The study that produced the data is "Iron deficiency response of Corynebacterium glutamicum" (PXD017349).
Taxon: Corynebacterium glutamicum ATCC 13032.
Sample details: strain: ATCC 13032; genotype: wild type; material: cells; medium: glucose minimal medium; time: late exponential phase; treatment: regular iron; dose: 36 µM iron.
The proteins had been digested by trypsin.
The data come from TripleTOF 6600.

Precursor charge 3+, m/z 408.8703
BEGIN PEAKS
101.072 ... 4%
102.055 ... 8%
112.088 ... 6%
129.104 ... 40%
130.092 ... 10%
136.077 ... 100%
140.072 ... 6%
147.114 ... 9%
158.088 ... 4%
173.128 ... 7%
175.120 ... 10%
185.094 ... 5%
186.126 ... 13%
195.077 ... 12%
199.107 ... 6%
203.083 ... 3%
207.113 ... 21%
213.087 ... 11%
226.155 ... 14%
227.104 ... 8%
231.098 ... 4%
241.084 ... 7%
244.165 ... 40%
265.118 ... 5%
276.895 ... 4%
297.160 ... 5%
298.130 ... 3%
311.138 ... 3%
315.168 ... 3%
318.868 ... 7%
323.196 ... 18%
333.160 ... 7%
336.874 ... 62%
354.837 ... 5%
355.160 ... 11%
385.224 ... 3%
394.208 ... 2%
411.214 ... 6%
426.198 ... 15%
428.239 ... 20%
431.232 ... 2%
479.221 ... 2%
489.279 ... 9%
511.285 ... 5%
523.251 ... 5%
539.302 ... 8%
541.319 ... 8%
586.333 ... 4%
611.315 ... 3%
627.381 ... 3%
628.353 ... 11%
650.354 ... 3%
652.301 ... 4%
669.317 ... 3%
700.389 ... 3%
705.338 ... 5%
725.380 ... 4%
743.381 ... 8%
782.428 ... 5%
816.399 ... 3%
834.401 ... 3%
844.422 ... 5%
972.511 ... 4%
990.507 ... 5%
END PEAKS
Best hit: AYETDSLNRR
Confidence: strong
Formula: C50H81N17O19
Monoisotopic mass: 1223.5895 Da
Precursor error: -0.3 ppm
Share of listed intensity explained: 35%
Bond coverage: 4 of 9
Taxon: Corynebacterium glutamicum
Residues the ladder does not order: A1-Y2, T4-D5, S6-R9
Assigned peaks: 175.120 is y1, 323.196 is y5²⁺, 431.232 is y7²⁺, 990.507 is y8, 428.239 is y3-NH3, 541.319 is y4-NH3, 628.353 is y5-NH3, 743.381 is y6-NH3, 844.422 is y7-NH3, 207.113 is a2, 315.168 is int. SLN, 102.055 is immonium E, 112.088 is immonium R-NH3, 136.077 is immonium Y